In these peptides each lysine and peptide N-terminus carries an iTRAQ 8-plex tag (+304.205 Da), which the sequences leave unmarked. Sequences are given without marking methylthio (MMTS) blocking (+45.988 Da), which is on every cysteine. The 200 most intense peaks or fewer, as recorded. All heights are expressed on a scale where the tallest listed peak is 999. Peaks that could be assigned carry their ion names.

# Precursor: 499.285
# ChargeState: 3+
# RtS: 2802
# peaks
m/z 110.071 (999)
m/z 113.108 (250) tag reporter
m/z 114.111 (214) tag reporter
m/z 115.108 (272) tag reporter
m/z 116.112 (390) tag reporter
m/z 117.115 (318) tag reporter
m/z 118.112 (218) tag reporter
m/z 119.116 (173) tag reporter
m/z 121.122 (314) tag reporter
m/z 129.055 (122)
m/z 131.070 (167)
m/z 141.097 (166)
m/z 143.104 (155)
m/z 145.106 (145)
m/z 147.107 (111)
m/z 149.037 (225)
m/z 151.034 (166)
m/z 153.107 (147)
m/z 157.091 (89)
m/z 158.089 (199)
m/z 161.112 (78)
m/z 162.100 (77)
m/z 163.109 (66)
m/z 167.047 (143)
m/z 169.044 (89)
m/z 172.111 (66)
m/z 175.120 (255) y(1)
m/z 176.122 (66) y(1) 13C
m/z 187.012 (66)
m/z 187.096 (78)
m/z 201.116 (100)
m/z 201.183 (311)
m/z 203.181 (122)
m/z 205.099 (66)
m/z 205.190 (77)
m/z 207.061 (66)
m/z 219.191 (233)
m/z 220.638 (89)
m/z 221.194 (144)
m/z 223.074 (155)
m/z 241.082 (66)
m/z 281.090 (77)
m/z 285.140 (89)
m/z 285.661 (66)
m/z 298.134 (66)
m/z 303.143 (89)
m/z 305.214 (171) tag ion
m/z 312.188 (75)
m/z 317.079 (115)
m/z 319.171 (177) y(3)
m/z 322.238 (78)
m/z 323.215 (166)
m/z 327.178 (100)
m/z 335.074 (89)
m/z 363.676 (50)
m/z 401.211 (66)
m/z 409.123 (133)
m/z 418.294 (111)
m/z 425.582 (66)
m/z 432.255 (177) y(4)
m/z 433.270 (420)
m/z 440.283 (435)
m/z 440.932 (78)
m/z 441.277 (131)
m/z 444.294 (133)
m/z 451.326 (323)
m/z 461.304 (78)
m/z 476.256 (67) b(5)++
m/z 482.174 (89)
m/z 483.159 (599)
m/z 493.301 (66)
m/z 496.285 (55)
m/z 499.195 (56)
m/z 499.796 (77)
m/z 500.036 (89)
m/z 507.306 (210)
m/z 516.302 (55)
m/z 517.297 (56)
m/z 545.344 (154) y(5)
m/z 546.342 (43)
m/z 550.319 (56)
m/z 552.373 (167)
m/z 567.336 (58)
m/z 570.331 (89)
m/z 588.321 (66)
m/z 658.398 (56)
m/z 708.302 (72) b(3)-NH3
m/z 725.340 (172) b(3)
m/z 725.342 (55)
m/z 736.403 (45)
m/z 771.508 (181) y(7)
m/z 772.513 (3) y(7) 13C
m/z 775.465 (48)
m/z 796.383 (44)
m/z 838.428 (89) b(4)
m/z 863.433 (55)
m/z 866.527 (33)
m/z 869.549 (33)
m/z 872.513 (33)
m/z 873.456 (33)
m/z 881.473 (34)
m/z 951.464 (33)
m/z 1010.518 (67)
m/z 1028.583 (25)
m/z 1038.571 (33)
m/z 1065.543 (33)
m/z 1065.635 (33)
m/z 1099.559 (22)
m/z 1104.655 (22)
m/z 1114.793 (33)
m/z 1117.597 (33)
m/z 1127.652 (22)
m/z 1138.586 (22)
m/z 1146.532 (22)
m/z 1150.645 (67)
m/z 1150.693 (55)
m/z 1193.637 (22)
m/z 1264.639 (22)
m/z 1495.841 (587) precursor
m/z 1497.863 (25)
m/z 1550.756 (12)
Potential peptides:
- RCDIIIISGR	90%
Calculated monoisotopic mass: 1494.8317 Da | Organism: Homo sapiens | Neutral mass: 1494.833 Da | Stretches of unproven order: R1-D3, S8-G9

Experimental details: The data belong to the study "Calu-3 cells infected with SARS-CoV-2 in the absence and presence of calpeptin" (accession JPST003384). Sample species: Homo sapiens. Cell lysate proteins digested and fractionated (apparently cation exchange, CEX fractions); 85 min LC gradient on a TripleTOF 5600. Sample conditions: strain: Calu-3; material: cells. Cleavage enzyme: trypsin. Instrument of acquisition: TripleTOF 5600.